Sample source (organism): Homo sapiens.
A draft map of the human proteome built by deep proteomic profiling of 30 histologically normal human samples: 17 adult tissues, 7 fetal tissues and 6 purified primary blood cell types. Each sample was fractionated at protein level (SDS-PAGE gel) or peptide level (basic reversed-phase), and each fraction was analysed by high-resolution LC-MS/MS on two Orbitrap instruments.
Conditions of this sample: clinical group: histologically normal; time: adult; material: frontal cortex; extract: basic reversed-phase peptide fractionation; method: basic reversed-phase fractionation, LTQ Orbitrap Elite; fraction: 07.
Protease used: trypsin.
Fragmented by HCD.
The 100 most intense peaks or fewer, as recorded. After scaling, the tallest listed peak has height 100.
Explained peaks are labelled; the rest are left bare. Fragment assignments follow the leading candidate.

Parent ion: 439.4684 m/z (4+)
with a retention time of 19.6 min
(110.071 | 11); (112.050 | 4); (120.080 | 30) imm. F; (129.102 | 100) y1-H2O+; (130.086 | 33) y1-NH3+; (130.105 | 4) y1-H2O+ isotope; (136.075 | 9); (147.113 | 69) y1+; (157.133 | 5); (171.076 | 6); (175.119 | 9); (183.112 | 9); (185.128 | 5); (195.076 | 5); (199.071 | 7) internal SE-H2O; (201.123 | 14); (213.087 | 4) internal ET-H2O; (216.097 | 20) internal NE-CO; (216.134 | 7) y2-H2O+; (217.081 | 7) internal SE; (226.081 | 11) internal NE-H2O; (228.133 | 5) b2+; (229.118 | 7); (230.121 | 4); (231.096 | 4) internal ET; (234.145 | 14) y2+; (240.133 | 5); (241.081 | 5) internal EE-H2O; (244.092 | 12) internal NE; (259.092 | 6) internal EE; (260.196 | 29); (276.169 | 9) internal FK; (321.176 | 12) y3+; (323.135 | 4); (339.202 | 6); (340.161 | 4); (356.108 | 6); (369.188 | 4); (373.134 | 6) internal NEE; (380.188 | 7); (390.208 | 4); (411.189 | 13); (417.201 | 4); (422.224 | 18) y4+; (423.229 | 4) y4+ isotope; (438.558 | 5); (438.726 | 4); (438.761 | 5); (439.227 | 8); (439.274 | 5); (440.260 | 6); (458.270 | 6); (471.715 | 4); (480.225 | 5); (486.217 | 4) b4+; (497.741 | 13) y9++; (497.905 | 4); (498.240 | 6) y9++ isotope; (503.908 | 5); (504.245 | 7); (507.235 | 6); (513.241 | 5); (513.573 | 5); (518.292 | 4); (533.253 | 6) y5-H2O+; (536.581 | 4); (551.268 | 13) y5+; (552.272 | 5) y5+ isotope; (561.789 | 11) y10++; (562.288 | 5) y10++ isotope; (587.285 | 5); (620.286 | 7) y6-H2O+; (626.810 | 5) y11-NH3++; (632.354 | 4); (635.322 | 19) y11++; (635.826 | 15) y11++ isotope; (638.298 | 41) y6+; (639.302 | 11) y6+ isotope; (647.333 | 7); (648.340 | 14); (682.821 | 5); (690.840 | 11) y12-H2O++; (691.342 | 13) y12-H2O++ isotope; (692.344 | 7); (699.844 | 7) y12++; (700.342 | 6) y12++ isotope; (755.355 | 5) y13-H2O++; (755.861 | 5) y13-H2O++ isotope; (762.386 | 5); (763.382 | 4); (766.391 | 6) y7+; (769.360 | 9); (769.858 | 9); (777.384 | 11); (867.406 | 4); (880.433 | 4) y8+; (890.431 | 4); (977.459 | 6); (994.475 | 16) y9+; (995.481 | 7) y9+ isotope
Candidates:
  INEEFKNNKSETSSK | almost certain
Elemental formula: C73H119N21O29
Theoretical neutral mass: 1753.8483 Da
Source protein: Complex III assembly factor LYRM7 (LYRM7, Q5U5X0)
Protein positions: 36-50
Species: Homo sapiens
Order not fixed by the main ion series: I1-N2